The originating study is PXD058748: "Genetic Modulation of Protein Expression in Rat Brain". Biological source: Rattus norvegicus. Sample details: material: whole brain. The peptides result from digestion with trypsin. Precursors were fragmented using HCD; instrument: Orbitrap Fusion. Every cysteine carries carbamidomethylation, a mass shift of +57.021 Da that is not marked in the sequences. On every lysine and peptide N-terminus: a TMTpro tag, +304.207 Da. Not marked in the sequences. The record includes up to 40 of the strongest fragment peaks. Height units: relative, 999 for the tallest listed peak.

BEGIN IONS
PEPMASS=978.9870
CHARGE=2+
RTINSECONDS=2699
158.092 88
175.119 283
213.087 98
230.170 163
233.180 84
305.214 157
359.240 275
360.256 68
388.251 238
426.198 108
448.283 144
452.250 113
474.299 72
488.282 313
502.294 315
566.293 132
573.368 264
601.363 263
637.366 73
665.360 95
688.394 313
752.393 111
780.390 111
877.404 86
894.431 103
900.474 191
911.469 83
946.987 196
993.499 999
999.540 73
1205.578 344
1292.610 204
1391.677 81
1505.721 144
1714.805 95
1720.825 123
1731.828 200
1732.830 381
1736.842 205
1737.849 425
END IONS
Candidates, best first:
1. M[+15.9949]NVSPDVNYEELAR (0.99)
PTMs: oxidation on M1
Elemental formula: C77[13C]7H134N20[15N]2O29S
Matched intensity: 67%
Protein match: 26S proteasome regulatory subunit 6A (Psmc3, Q63569)
Protein's organism: Rattus norvegicus
Measured neutral mass: 1955.959 Da
Assignments: 175.119 y1, 359.240 y3, 488.282 y4, 780.390 y6, 894.431 y7, 993.499 y8, 1205.578 y10, 1292.610 y11, 1391.677 y12, 1505.721 y13, 452.250 b1, 566.293 b2, 665.360 b3, 752.393 b4, 158.092 y1-NH3, 877.404 y7-NH3, 502.294 b2-CH4SO, 601.363 b3-CH4SO, 688.394 b4-CH4SO, 900.474 b6-CH4SO, 999.540 b7-CH4SO, 637.366 a3, 946.987 prec-CH4SO++, 213.087 int(PD), 426.198 int(PDVN), 305.214 cleaved tag